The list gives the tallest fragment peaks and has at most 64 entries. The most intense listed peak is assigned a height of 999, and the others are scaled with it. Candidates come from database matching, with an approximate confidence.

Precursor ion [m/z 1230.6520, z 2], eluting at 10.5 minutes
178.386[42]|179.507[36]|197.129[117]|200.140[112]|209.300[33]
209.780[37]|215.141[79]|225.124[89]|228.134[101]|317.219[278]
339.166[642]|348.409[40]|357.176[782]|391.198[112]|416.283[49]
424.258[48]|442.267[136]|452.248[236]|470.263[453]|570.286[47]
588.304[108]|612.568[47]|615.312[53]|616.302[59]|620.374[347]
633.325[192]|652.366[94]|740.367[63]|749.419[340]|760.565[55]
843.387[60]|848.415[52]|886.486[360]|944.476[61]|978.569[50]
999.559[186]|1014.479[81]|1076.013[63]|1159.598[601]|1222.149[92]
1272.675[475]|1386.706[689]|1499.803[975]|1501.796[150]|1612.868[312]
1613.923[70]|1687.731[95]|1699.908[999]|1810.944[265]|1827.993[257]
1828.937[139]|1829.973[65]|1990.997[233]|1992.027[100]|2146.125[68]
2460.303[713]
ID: EINLYQSLLNLC[Carbamidomethyl]LHEGFVGIK [99%]
Share of listed intensity explained: 85%
Bond coverage: 15 of 20
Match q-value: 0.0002
Precursor neutral mass: 2459.289 Da
Order not shown by the fragments: E1-N3, G16-F17, G19-K21
Assigned peaks: 317.219 -> y3; 416.283 -> y4; 620.374 -> y6; 749.419 -> y7; 886.486 -> y8; 999.559 -> y9; 1159.598 -> y10; 1272.675 -> y11; 1386.706 -> y12; 1499.803 -> y13; 1612.868 -> y14; 1699.908 -> y15; 1827.993 -> y16; 357.176 -> b3; 470.263 -> b4; 633.325 -> b5; 848.415 -> b7; 1810.944 -> y16-17; 225.124 -> b2-18; 339.166 -> b3-18; 452.248 -> b4-18; 615.312 -> b5-18; 616.302 -> b5-17; 944.476 -> b8-17; 1014.479 -> b17-17^2+; 215.141 -> a2; 442.267 -> a4; 1222.149 -> p-17^2+; 2460.303 -> p; 200.140 -> internal IN-28; 228.134 -> internal IN; 391.198 -> internal NLY

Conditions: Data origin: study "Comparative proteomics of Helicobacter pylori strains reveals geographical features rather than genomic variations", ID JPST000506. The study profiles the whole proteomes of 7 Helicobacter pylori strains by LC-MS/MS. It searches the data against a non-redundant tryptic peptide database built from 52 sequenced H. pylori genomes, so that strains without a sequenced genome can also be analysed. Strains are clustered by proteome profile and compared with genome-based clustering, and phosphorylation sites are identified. Recorded for this sample: organism: Helicobacter pylori. The protein sample was treated with trypsin for digestion.